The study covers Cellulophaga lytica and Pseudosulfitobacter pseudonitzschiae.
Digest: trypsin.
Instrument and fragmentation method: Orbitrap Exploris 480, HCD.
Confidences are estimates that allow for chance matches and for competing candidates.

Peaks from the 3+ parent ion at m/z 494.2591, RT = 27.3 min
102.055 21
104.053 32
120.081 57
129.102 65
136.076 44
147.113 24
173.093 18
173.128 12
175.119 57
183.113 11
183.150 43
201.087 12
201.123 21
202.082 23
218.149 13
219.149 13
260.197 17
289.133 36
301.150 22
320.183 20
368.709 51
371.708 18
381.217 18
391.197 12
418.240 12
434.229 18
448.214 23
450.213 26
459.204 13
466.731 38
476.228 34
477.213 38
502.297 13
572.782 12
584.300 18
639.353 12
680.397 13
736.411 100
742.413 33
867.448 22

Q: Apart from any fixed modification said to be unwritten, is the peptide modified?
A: No, there is none to report.

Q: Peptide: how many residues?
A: Length: 13 residues.

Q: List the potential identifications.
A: EALSNVMPHVEVR 99%

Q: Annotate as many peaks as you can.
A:
y6: 736.41
y1: 175.12
y6 2+: 368.71
imm(M): 104.05
int SNV: 301.15
y7: 867.45
a1: 102.06
y5 2+: 320.18
a2: 173.09
y10 2+: 584.30
y7 2+: 434.23
y4: 502.30
b2: 201.09
y5: 639.35

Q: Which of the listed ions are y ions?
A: y1, y4, y5, y6, y7 and y10.